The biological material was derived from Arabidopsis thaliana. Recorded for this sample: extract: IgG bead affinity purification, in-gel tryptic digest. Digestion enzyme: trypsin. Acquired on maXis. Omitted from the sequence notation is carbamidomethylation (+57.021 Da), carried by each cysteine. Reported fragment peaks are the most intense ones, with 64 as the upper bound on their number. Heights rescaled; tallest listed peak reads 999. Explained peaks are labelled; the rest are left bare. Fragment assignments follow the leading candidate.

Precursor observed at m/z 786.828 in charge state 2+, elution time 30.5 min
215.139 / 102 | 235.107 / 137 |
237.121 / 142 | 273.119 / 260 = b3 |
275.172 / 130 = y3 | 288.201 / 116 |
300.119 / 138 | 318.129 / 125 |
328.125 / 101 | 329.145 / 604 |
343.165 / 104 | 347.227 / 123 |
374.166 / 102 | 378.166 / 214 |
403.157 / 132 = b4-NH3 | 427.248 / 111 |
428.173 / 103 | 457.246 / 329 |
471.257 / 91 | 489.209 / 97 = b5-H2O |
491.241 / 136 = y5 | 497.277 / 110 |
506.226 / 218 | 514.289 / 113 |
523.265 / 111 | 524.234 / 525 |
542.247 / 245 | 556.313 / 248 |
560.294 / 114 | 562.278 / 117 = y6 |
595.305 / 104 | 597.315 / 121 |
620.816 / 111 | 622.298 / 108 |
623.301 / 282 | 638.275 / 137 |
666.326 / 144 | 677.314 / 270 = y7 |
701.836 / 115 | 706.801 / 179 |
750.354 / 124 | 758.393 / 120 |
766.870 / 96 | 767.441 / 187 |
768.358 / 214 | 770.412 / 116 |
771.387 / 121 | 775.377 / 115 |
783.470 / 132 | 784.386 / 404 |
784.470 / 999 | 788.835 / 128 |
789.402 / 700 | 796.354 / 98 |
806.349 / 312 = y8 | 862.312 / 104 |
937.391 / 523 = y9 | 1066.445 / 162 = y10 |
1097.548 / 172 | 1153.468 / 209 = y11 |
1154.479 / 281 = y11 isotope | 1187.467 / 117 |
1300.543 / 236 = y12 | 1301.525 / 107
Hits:
#1 SGQFSEMEDASEGAK [near certain, 99%]
Modified residues: none | Molecular formula: C63H97N17O28S | Calculated mass: 1571.6410 Da | Explained intensity: 23% | Bond coverage: 9 of 14 | Neutral mass: 1571.641 Da | Order not fixed by the main ion series: S1-Q3, S11-E12, G13-K15